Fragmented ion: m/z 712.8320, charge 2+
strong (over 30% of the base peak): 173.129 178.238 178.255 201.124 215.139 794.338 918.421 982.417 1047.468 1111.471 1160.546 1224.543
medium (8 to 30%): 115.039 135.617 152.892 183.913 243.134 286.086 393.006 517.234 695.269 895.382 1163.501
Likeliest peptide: TVLESTVNDDGM(ox)K
Probability correct: 0.99
Elemental formula: C57H97N15O25S
Monoisotopic mass: 1423.6501 Da
Precursor error: -0.4 ppm
Explained intensity: 73%
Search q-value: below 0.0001
Taxon: Caenorhabditis elegans
Neutral mass: 1423.649 Da
Stretches of unproven order: T1-V2, N8-K13
Assigned peaks:
695.269	y6
794.338	y7 +V
895.382	y8 +T
982.417	y9 +S
1111.471	y10 +E
1224.543	y11 +L
201.124	b2 +TV
918.421	y9-CH4SO
1047.468	y10-CH4SO
1160.546	y11-CH4SO
173.129	a2
215.139	internal LE-CO
243.134	internal LE

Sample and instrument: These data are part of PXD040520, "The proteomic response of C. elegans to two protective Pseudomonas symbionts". Sample origin: Caenorhabditis elegans. Sample conditions: material: whole body; genotype: wild type; treatment: Escherichia coli OP50 (control); time: 12 h post L4 (young adult); medium: peptone-free medium plates. The proteins had been digested by trypsin. Fragment spectra were generated by HCD and measured on Orbitrap Fusion Lumos.